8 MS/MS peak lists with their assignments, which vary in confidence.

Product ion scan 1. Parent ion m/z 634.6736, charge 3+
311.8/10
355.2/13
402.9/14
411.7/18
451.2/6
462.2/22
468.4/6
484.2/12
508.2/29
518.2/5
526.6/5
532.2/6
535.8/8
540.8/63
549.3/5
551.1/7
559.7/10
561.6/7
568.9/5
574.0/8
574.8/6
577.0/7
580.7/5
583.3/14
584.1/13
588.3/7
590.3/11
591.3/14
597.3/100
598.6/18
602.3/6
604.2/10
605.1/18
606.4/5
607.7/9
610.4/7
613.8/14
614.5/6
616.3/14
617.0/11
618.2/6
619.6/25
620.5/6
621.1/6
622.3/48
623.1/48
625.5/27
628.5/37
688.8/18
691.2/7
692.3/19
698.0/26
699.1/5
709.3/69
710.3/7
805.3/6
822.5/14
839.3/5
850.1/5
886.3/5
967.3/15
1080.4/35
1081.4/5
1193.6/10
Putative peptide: (tmtpro)-EEEEEELLSGK(tmtpro) with an M+2 precursor
ID confidence: low, 50%
Ions assigned:
311.8/10 unassigned
355.2/13 unassigned
402.9/14 unassigned
411.7/18 unassigned
451.2/6 y(1)+
462.2/22 unassigned
468.4/6 unassigned
484.2/12 unassigned
508.2/29 y(2)+
518.2/5 unassigned
526.6/5 unassigned
532.2/6 unassigned
535.8/8 unassigned
540.8/63 unassigned
549.3/5 unassigned
551.1/7 unassigned
559.7/10 unassigned
561.6/7 unassigned
568.9/5 unassigned
574.0/8 unassigned
574.8/6 unassigned
577.0/7 unassigned
580.7/5 unassigned
583.3/14 unassigned
584.1/13 unassigned
588.3/7 unassigned
590.3/11 unassigned
591.3/14 unassigned
597.3/100 b(7)++
598.6/18 unassigned
602.3/6 unassigned
604.2/10 unassigned
605.1/18 y(8)++
606.4/5 unassigned
607.7/9 unassigned
610.4/7 unassigned
613.8/14 unassigned
614.5/6 unassigned
616.3/14 unassigned
617.0/11 unassigned
618.2/6 unassigned
619.6/25 unassigned
620.5/6 unassigned
621.1/6 unassigned
622.3/48 unassigned
623.1/48 unassigned
625.5/27 unassigned
628.5/37 unassigned
688.8/18 unassigned
691.2/7 unassigned
692.3/19 b(3)+
698.0/26 unassigned
699.1/5 unassigned
709.3/69 unassigned
710.3/7 unassigned
805.3/6 unassigned
822.5/14 unassigned
839.3/5 unassigned
850.1/5 unassigned
886.3/5 unassigned
967.3/15 unassigned
1080.4/35 unassigned
1081.4/5 unassigned
1193.6/10 unassigned

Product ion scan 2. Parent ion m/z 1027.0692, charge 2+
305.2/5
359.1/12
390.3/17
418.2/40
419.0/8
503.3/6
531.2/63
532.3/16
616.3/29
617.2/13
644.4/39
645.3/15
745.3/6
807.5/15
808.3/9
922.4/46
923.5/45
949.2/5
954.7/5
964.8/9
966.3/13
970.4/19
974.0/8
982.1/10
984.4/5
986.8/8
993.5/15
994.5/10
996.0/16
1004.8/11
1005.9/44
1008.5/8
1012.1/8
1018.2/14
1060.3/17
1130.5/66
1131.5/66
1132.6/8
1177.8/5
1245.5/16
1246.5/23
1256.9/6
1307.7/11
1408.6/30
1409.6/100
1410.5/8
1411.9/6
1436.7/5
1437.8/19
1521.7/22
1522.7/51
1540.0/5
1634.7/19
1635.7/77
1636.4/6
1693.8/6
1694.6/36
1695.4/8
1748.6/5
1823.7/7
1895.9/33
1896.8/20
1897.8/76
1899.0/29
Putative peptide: (tmtpro)-LLIYDASNLETGVPSR with an M+1 precursor
ID confidence: fairly high, 95%
Calculated mass: 2051.1224 Da | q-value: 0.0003 | Order taken from the database: S7-L9, T11-V13, P14-R16
Ions assigned:
305.2/5 unassigned
359.1/12 y(3)+
390.3/17 a(1)+
418.2/40 b(1)+
419.0/8 b(1)+ isotope
503.3/6 a(2)+
531.2/63 b(2)+
532.3/16 b(2)+ isotope
616.3/29 y(6)+
617.2/13 y(6)+ isotope
644.4/39 b(3)+
645.3/15 b(3)+ isotope
745.3/6 y(7)+
807.5/15 b(4)+
808.3/9 b(4)+ isotope
922.4/46 b(5)+
923.5/45 unassigned
949.2/5 unassigned
954.7/5 unassigned
964.8/9 unassigned
966.3/13 unassigned
970.4/19 unassigned
974.0/8 unassigned
982.1/10 unassigned
984.4/5 unassigned
986.8/8 unassigned
993.5/15 b(6)+
994.5/10 b(6)+ isotope
996.0/16 unassigned
1004.8/11 unassigned
1005.9/44 unassigned
1008.5/8 unassigned
1012.1/8 unassigned
1018.2/14 parent-NH3++
1060.3/17 unassigned
1130.5/66 y(11)+
1131.5/66 unassigned
1132.6/8 unassigned
1177.8/5 unassigned
1245.5/16 y(12)+
1246.5/23 unassigned
1256.9/6 unassigned
1307.7/11 b(9)+
1408.6/30 y(13)+
1409.6/100 unassigned
1410.5/8 unassigned
1411.9/6 unassigned
1436.7/5 b(10)+
1437.8/19 unassigned
1521.7/22 y(14)+
1522.7/51 unassigned
1540.0/5 unassigned
1634.7/19 y(15)+
1635.7/77 unassigned
1636.4/6 unassigned
1693.8/6 b(13)+
1694.6/36 unassigned
1695.4/8 unassigned
1748.6/5 unassigned
1823.7/7 unassigned
1895.9/33 unassigned
1896.8/20 unassigned
1897.8/76 unassigned
1899.0/29 unassigned

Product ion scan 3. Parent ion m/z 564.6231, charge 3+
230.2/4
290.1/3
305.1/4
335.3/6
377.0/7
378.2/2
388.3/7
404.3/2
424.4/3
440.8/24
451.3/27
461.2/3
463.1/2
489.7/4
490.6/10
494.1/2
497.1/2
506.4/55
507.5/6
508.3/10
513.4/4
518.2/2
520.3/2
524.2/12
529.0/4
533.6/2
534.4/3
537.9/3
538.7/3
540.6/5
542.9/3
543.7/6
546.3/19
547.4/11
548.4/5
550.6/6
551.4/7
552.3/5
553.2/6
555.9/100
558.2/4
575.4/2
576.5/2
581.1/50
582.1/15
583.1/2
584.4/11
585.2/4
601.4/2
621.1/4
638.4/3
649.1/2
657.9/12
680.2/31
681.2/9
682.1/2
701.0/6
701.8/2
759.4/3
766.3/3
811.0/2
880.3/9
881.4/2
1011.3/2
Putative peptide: (tmtpro)-VFSQNMVGFSDR with an M+1 precursor
ID confidence: high, 99%
Calculated mass: 1689.8469 Da | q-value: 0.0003 | Order taken from the database: V1-S3, D11-R12
Ions assigned:
230.2/4 unassigned
290.1/3 y(2)+
305.1/4 unassigned
335.3/6 unassigned
377.0/7 y(3)+
378.2/2 y(3)+ isotope
388.3/7 unassigned
404.3/2 unassigned
424.4/3 unassigned
440.8/24 b(5)++
451.3/27 unassigned
461.2/3 unassigned
463.1/2 y(8)++
489.7/4 unassigned
490.6/10 unassigned
494.1/2 unassigned
497.1/2 unassigned
506.4/55 b(6)++
507.5/6 unassigned
508.3/10 unassigned
513.4/4 unassigned
518.2/2 unassigned
520.3/2 unassigned
524.2/12 y(4)+
529.0/4 unassigned
533.6/2 unassigned
534.4/3 unassigned
537.9/3 unassigned
538.7/3 unassigned
540.6/5 unassigned
542.9/3 unassigned
543.7/6 unassigned
546.3/19 unassigned
547.4/11 unassigned
548.4/5 unassigned
550.6/6 unassigned
551.4/7 unassigned
552.3/5 unassigned
553.2/6 unassigned
555.9/100 b(7)++
558.2/4 unassigned
575.4/2 unassigned
576.5/2 unassigned
581.1/50 y(5)+
582.1/15 y(5)+ isotope
583.1/2 unassigned
584.4/11 b(8)++
585.2/4 unassigned
601.4/2 unassigned
621.1/4 unassigned
638.4/3 b(3)+
649.1/2 unassigned
657.9/12 b(9)++
680.2/31 y(6)+
681.2/9 y(6)+ isotope
682.1/2 unassigned
701.0/6 unassigned
701.8/2 unassigned
759.4/3 unassigned
766.3/3 b(4)+
811.0/2 unassigned
880.3/9 b(5)+
881.4/2 b(5)+ isotope
1011.3/2 b(6)+

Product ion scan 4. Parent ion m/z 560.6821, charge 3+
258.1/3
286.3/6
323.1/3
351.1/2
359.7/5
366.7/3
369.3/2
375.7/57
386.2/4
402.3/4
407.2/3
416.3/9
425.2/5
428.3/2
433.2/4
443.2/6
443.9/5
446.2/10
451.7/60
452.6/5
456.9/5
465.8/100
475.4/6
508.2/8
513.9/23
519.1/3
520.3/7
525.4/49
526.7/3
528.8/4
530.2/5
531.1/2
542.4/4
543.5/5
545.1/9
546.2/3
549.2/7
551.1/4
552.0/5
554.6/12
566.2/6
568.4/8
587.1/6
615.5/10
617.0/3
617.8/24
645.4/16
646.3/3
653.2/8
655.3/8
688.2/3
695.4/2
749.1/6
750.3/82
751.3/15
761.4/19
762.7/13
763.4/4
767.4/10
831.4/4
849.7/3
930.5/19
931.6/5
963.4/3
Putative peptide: K(tmtpro)LVWVPSDK(tmtpro)
ID confidence: medium, 75%
Alternative assignments: (tmtpro)-KLVWVPSDK(tmtpro) - very low, 15%
These differ only in where the modification sits.
Ions assigned, taking the likeliest candidate:
258.1/3 unassigned
286.3/6 unassigned
323.1/3 unassigned
351.1/2 unassigned
359.7/5 unassigned
366.7/3 unassigned
369.3/2 unassigned
375.7/57 y(4)++
386.2/4 unassigned
402.3/4 unassigned
407.2/3 unassigned
416.3/9 b(4)++ or y(5)-H2O++
425.2/5 y(5)++
428.3/2 unassigned
433.2/4 unassigned
443.2/6 unassigned
443.9/5 unassigned
446.2/10 unassigned
451.7/60 unassigned
452.6/5 unassigned
456.9/5 unassigned
465.8/100 b(5)++
475.4/6 unassigned
508.2/8 unassigned
513.9/23 unassigned
519.1/3 unassigned
520.3/7 unassigned
525.4/49 unassigned
526.7/3 unassigned
528.8/4 unassigned
530.2/5 unassigned
531.1/2 unassigned
542.4/4 unassigned
543.5/5 unassigned
545.1/9 unassigned
546.2/3 unassigned
549.2/7 unassigned
551.1/4 unassigned
552.0/5 unassigned
554.6/12 parent-H2O+++
566.2/6 y(2)+
568.4/8 unassigned
587.1/6 unassigned
615.5/10 b(8)++ or y(8)-H2O++
617.0/3 unassigned
617.8/24 unassigned
645.4/16 b(3)+
646.3/3 b(3)+ isotope
653.2/8 y(3)+
655.3/8 unassigned
688.2/3 unassigned
695.4/2 unassigned
749.1/6 unassigned
750.3/82 y(4)+
751.3/15 y(4)+ isotope
761.4/19 unassigned
762.7/13 unassigned
763.4/4 unassigned
767.4/10 unassigned
831.4/4 unassigned
849.7/3 unassigned
930.5/19 b(5)+
931.6/5 b(5)+ isotope
963.4/3 unassigned

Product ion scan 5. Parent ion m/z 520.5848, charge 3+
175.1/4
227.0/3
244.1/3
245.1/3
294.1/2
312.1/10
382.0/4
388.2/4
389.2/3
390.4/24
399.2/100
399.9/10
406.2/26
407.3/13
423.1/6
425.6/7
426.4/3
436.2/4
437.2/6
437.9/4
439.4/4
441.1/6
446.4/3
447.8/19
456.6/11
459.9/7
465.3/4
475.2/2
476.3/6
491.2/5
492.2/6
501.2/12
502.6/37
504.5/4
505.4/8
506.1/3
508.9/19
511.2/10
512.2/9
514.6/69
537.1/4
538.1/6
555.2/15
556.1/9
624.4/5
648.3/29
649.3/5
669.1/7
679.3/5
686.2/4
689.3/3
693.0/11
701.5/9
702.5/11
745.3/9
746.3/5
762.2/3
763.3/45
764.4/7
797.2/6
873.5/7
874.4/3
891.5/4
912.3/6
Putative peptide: no confident match

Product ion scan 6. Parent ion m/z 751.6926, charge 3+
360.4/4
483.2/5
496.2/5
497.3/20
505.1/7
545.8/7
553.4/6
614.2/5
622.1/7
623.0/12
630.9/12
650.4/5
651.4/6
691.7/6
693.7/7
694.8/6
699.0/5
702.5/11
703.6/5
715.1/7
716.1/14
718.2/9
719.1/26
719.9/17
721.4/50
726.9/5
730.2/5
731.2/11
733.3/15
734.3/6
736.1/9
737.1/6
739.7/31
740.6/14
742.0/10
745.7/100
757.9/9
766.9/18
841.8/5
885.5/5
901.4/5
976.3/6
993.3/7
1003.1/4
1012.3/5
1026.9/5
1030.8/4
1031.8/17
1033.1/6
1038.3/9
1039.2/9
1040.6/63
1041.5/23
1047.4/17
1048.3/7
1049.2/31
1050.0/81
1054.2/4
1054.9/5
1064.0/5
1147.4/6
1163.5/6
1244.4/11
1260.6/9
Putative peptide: no peptide assigned

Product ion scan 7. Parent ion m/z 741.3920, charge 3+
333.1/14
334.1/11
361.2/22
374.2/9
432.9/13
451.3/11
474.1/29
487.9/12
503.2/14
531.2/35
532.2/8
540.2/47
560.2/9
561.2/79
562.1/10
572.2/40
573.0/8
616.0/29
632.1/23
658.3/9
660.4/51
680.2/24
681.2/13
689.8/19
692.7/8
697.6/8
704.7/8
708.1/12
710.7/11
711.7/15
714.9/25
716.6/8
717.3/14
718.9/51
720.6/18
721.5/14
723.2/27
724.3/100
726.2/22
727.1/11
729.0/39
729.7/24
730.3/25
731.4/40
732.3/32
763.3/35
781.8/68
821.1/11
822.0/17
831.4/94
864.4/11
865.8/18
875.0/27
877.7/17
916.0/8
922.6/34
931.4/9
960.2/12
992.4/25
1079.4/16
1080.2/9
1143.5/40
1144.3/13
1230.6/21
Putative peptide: (tmtpro)-DIVMTQSPDSLAVSLGER
ID confidence: high, 99%
Calculated mass: 2221.1585 Da | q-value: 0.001 | Order taken from the database: D1-M4, P8-D9, E17-R18
Ions assigned:
333.1/14 unassigned
334.1/11 unassigned
361.2/22 y(3)+
374.2/9 unassigned
432.9/13 unassigned
451.3/11 unassigned
474.1/29 y(4)+
487.9/12 unassigned
503.2/14 unassigned
531.2/35 unassigned
532.2/8 unassigned
540.2/47 b(7)++
560.2/9 unassigned
561.2/79 y(5)+
562.1/10 y(5)+ isotope
572.2/40 y(11)++
573.0/8 unassigned
616.0/29 y(12)++
632.1/23 unassigned
658.3/9 unassigned
660.4/51 y(6)+
680.2/24 y(13)++
681.2/13 unassigned
689.8/19 b(10)++
692.7/8 unassigned
697.6/8 unassigned
704.7/8 unassigned
708.1/12 unassigned
710.7/11 unassigned
711.7/15 unassigned
714.9/25 unassigned
716.6/8 unassigned
717.3/14 unassigned
718.9/51 unassigned
720.6/18 unassigned
721.5/14 unassigned
723.2/27 unassigned
724.3/100 unassigned
726.2/22 unassigned
727.1/11 unassigned
729.0/39 unassigned
729.7/24 unassigned
730.3/25 y(14)++
731.4/40 y(7)+
732.3/32 unassigned
763.3/35 b(4)+
781.8/68 b(12)++
821.1/11 unassigned
822.0/17 unassigned
831.4/94 b(13)++
864.4/11 b(5)+
865.8/18 b(14)-H2O++
875.0/27 b(14)++
877.7/17 unassigned
916.0/8 unassigned
922.6/34 b(15)-H2O++
931.4/9 y(9)+
960.2/12 b(16)++
992.4/25 b(6)+
1079.4/16 b(7)+
1080.2/9 unassigned
1143.5/40 y(11)+
1144.3/13 y(11)+ isotope
1230.6/21 y(12)+

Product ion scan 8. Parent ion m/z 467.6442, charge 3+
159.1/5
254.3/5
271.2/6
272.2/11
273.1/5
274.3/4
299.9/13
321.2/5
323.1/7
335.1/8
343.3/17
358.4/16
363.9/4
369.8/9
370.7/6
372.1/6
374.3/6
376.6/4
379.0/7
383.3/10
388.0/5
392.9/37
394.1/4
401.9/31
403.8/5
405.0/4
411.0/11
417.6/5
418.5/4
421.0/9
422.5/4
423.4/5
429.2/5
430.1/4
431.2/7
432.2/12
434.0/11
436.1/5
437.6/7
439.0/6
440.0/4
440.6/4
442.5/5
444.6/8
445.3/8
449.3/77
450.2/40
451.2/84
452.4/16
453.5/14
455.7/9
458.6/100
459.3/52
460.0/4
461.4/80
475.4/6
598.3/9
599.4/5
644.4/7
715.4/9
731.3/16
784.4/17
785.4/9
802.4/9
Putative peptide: (tmtpro)-LLLASFK(tmtpro) with an M+1 precursor
ID confidence: fairly high, 90%
Alternative assignments: (tmtpro)-VVLVSFK(tmtpro) with an M+1 precursor - very low, 5%
Different peptides fit this precursor.
Calculated mass: 1398.9096 Da | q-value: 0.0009 | Order taken from the database: L1-L3
Ions assigned, taking the likeliest candidate:
159.1/5 unassigned
254.3/5 unassigned
271.2/6 unassigned
272.2/11 unassigned
273.1/5 unassigned
274.3/4 unassigned
299.9/13 y(2)++
321.2/5 unassigned
323.1/7 unassigned
335.1/8 unassigned
343.3/17 y(3)++
358.4/16 b(4)++
363.9/4 unassigned
369.8/9 y(4)-H2O++
370.7/6 unassigned
372.1/6 unassigned
374.3/6 unassigned
376.6/4 unassigned
379.0/7 unassigned
383.3/10 unassigned
388.0/5 unassigned
392.9/37 b(5)-H2O++
394.1/4 unassigned
401.9/31 b(5)++
403.8/5 unassigned
405.0/4 unassigned
411.0/11 unassigned
417.6/5 unassigned
418.5/4 unassigned
421.0/9 unassigned
422.5/4 unassigned
423.4/5 unassigned
429.2/5 unassigned
430.1/4 unassigned
431.2/7 unassigned
432.2/12 unassigned
434.0/11 unassigned
436.1/5 unassigned
437.6/7 unassigned
439.0/6 unassigned
440.0/4 unassigned
440.6/4 unassigned
442.5/5 unassigned
444.6/8 unassigned
445.3/8 unassigned
449.3/77 unassigned
450.2/40 unassigned
451.2/84 y(1)+
452.4/16 y(1)+ isotope
453.5/14 unassigned
455.7/9 unassigned
458.6/100 unassigned
459.3/52 unassigned
460.0/4 unassigned
461.4/80 parent-H2O+++
475.4/6 unassigned
598.3/9 y(2)+
599.4/5 y(2)+ isotope
644.4/7 b(3)+
715.4/9 b(4)+
731.3/16 unassigned
784.4/17 unassigned
785.4/9 unassigned
802.4/9 b(5)+

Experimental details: Biological source: Homo sapiens. Protein digestion was performed with trypsin. The instrument in this experiment was Orbitrap Fusion Lumos; ions were fragmented by CID. Fragment m/z values are accurate only to about 0.5.